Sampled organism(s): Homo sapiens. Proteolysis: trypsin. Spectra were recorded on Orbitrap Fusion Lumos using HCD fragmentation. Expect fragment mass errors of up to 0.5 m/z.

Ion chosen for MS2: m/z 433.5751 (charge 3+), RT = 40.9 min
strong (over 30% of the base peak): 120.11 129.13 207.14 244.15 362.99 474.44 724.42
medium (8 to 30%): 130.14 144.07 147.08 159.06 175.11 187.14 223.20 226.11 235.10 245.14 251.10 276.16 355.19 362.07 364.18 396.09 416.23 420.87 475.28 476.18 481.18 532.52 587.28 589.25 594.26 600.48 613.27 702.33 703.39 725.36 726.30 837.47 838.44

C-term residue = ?
K (lysine).

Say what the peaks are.
147.08 y1, 244.15 y2, 587.28 y5, 724.42 y6, 362.99 y6^2, 837.47 y7, 600.48 y10^2, 187.14 b2, 129.13 y1-18, 226.11 y2-18, 355.19 y3-18, 159.06 a2, 474.44 y4 or y8-18^2, 120.11 F immonium, 725.36 y6 13C, 838.44 y7 13C

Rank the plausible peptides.
VSFQLHITEPK (confident)

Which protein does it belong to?
Obscurin (OBSCN, Q5VST9), residues 1245 to 1255.

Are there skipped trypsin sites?
Missed cleavages: none.

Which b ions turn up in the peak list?
b2.